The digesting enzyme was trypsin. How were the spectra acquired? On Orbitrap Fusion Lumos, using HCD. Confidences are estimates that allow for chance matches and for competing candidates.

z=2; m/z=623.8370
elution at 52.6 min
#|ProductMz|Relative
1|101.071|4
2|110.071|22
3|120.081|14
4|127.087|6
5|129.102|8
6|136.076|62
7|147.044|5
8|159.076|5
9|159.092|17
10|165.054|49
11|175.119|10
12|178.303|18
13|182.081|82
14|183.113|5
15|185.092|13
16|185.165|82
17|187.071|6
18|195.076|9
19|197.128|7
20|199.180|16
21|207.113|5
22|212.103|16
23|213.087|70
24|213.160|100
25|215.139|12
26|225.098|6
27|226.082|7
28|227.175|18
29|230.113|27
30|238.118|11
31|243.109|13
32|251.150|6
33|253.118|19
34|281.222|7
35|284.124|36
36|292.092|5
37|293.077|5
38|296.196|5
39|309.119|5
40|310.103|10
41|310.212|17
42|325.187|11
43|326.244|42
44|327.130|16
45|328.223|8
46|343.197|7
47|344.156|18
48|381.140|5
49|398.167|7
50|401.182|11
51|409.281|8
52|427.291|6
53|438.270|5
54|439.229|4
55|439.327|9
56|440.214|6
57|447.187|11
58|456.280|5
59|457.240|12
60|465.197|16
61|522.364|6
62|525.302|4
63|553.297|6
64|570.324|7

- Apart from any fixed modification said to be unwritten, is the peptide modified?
  No, there is none to report.

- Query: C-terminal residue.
  Tyrosine (Y)

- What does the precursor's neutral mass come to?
  M = (m/z − 1.00728) × 2 = 1245.659 Da.

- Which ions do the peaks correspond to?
  - imm. Q, 101.071
- imm. Y, 136.076
- internal DA-CO, 159.076
- y1+, 182.081
- internal PD-CO, 185.092
- a2+, 185.165
- internal DA, 187.071
- internal LT-H2O, 197.128
- internal IL-CO, 199.180
- internal NP, 212.103
- internal PD, 213.087
- b2+, 213.160
- internal LT, 215.139
- internal IL, 227.175
- internal TQ, 230.113
- internal QN, 243.109
- y2+, 253.118
- internal PDA, 284.124
- internal ILT-H2O, 310.212
- internal LTQ-H2O, 325.187
- b3+, 326.244
- internal NPD, 327.130
- internal ILT, 328.223
- internal LTQ, 343.197
- internal TQN, 344.156
- internal NPDA, 398.167
- internal VILT, 427.291
- b4+, 439.327
- y4-H2O+, 447.187
- internal ILTQ, 456.280
- internal LTQN, 457.240
- y4+, 465.197
- b5-H2O+, 522.364

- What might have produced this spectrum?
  {"LVILTQNPDAY": "almost certain"}

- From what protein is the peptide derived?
  Uncharacterized protein (O3P69_015884, A0AAW0T7W8), residues 102 to 112.

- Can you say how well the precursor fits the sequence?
  m/z calculated: 623.8375. Resulting error: -0.8 ppm.